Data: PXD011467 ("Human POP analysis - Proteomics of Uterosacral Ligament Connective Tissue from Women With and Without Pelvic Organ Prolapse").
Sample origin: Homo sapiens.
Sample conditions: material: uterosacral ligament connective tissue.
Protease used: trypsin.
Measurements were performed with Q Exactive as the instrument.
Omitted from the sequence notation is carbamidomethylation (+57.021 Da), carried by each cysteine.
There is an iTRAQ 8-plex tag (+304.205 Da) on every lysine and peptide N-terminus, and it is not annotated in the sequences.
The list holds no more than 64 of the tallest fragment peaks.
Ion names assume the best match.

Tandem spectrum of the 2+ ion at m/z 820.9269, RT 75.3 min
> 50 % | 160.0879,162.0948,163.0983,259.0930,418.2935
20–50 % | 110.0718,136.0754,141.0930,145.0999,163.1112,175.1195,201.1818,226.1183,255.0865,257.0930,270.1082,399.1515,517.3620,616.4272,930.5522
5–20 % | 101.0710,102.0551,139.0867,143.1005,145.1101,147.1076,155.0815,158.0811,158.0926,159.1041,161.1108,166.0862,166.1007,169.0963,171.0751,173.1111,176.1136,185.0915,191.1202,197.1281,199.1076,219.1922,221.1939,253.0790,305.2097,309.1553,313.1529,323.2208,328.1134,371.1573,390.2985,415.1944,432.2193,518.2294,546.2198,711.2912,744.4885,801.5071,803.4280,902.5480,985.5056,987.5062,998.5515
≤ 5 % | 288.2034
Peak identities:
166.0862 y1
313.1529 y2
711.2912 y6
418.2935 b1
517.3620 b2
616.4272 b3
744.4885 b4
801.5071 b5
930.5522 b6
390.2985 a1
101.0710 immonium Q
102.0551 immonium E
305.2097 intact tag
Top hit: IVVQGEPGDEFF (prob. 0.99)
PTMs: only the fixed ones
Molecular formula: C69[13C]7H113N16[15N]O23
Precursor mass error: -0.5 ppm
Backbone bonds with an ion: 8 of 11
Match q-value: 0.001
Source protein: cAMP-dependent protein kinase type I-alpha regulatory subunit (PRKAR1A, P10644)
Location: 282-293
Observed mass: 1639.839 Da
Cleavage: one end was not made by the enzyme
Order not fixed by the main ion series: P7-E10